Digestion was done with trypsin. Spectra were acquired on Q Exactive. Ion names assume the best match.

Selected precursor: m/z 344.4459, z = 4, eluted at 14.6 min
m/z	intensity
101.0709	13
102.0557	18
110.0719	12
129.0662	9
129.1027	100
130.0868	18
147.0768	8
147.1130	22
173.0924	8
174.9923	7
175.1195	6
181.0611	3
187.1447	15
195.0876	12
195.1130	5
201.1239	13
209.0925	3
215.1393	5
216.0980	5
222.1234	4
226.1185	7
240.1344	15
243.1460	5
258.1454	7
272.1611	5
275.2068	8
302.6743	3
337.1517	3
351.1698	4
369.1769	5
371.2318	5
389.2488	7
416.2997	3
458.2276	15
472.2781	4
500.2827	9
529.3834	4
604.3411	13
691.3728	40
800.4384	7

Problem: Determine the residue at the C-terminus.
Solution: Lysine, K.

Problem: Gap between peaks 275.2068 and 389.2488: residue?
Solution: Gap of 114.0420 observed, consistent with residue mass 114.0429 for asparagine (N).

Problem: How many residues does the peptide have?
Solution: Length: 12 residues.

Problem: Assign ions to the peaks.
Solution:
ion	m/z
y1	147.1130
y2	275.2068
y3	389.2488
y5	604.3411
y5^2+	302.6743
y6	691.3728
b4	458.2276
y1-H2O	129.1027
y1-NH3	130.0868
y4-NH3	500.2827
a2	173.0924
int KEI	371.2318
Q immonium	101.0709
E immonium	102.0557

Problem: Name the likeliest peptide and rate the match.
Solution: AEKEIISSQNKK
ID confidence: 99%

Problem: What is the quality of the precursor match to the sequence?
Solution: Taking 344.4451 as the calculated m/z, the error equals +2.2 ppm.

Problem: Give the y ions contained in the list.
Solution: y1, y2, y3, y5 and y6.